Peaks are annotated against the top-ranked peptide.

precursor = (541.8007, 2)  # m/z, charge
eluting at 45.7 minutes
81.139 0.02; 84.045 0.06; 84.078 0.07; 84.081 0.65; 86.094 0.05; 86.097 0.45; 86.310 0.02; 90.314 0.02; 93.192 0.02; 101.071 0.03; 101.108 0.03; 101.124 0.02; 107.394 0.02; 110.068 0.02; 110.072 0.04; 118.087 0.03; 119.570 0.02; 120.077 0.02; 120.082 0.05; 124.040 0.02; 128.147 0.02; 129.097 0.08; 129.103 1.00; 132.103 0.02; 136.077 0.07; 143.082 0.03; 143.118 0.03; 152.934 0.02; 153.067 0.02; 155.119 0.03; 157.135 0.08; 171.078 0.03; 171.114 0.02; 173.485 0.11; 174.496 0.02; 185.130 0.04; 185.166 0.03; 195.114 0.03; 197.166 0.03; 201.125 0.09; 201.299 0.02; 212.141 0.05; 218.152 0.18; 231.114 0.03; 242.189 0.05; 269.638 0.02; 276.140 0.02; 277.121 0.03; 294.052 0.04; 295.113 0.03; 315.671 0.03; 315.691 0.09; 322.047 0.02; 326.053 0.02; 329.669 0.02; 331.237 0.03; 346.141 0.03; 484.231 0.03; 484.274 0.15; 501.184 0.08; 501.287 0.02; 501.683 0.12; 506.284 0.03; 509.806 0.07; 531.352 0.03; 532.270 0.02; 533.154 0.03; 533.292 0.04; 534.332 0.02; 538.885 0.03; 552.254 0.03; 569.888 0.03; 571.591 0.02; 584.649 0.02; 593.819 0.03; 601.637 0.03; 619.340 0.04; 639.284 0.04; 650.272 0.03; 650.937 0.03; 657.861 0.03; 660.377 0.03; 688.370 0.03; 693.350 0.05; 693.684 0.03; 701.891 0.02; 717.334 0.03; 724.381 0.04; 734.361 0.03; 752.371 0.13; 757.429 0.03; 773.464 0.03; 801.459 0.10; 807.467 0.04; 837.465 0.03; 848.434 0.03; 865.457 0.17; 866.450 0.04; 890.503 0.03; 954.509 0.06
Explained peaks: 84.045 (E-H2O immonium); 84.081 (K-NH3 immonium); 86.097 (L/I immonium); 101.108 (a1); 120.082 (F immonium); 201.125 (y2-NH3); 212.141 (b2-CH4SO); 218.152 (y2); 276.140 (b2); 331.237 (y3); 509.806 (parent-CH4SO 2+); 531.352 (y5); 533.292 (parent-NH3 2+); 552.254 (b4); 639.284 (b5); 688.370 (b6-CH4SO); 724.381 (a6); 734.361 (b6-H2O); 752.371 (b6); 801.459 (b7-CH4SO); 807.467 (y7); 837.465 (a7); 848.434 (b7-NH3); 865.457 (b7); 890.503 (y8-CH4SO); 954.509 (y8)
Candidates, best first:
1) KM[+15.9949]FESILKA	99%
Mods: oxidation on M2; Calculated monoisotopic mass: 1081.5842 Da; Error: +2.5 ppm; Explained intensity: 41%; Organism: Homo sapiens; Measured neutral mass: 1081.587 Da

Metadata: Sample origin: Homo sapiens. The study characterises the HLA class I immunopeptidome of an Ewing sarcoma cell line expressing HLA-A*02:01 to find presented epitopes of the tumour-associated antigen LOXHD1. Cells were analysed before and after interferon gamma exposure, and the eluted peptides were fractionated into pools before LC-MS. Experimental condition: run type: fraction series; strain: SK-N-MC expressing HLA-A*02:01; material: cells; health: Ewing sarcoma; treatment: interferon gamma; dose: 100 IU/mL; time: 24 h; extract: HLA class I peptides (bb7.2 immunoprecipitation); fraction: 3. Enzyme: none (no digestion step). Instrument: Orbitrap Fusion (fragmentation by HCD).